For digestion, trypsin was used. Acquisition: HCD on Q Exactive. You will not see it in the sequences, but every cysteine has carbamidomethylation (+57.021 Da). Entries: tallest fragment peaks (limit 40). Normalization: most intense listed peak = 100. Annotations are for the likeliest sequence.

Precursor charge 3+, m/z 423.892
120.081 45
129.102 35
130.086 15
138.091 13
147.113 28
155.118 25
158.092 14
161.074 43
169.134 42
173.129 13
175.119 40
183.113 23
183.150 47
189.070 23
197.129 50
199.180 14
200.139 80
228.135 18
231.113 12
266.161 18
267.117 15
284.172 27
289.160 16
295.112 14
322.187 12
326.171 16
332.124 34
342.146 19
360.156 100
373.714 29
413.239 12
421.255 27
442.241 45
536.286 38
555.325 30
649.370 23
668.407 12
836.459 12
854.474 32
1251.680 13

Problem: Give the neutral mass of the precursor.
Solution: 1268.654 Da, calculated as (m/z − 1.00728) × 3.

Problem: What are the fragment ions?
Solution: 129.10 [y(1)-H2O], 130.09 [y(1)-NH3], 147.11 [y(1)], 161.07 [a(2)], 189.07 [b(2)], 266.16 [y(2)-H2O], 284.17 [y(2)], 413.24 [internal LGEL], 442.24 [y(4)], 555.33 [y(5)], 668.41 [y(6)], 836.46 [y(8)-H2O], 854.47 [y(8)]

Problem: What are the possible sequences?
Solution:
- GMNLGELLGTHK: firm

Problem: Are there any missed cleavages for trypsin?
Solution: None.

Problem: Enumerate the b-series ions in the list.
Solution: b2.